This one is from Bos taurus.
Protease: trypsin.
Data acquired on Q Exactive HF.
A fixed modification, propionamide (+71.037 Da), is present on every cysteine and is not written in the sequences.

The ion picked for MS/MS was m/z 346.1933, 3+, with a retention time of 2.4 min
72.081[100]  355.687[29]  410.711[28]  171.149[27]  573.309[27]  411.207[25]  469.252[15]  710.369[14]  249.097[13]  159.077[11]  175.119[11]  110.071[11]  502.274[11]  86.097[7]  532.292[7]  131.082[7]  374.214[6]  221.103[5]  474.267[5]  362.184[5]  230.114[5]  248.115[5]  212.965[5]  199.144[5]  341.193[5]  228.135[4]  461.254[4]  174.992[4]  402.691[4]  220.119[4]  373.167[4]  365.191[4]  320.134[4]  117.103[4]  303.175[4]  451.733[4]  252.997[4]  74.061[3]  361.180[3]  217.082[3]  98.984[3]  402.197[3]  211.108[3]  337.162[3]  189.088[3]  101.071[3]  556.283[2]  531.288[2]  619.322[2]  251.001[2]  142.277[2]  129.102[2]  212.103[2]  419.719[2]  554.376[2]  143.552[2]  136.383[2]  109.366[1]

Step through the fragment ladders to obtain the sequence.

With m/z 346.1933 and charge 3+, the precursor has a neutral mass of 1035.558 Da.

y series, reading in from the C-terminus, initial value water plus a proton (19.018):
y1 175.119: +156.101 = R
y2 303.175: +128.056 = Q
y3 374.214: +71.039 = A
y4 502.274: +128.060 = Q
y5 573.309: +71.035 = A
y6 710.369: +137.060 = H
From the last y ion to the whole peptide (MH+): 326.20 = an unresolved gap

Combined: [326.20]HAQAQR. These steps give only the mass of each gap.

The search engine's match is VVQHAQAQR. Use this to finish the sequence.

326.20: VVQ, 326.195 by calculation
Peptide mass: 1035.557 Da (calculated).

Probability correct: 0.99
Fragment assignments: 175.119 = y1 | 303.175 = y2 | 374.214 = y3 | 502.274 = y4 | 573.309 = y5 | 710.369 = y6 | 355.687 = y6(2+) | 419.719 = y7(2+) | 469.252 = y8(2+) | 199.144 = b2 | 556.283 = y5-NH3 | 411.207 = y7-NH3(2+) | 171.149 = a2 | 228.135 = VQ internal | 337.162 = QHA internal | 365.191 = VQH internal | 72.081 = imm V | 101.071 = imm Q | 110.071 = imm H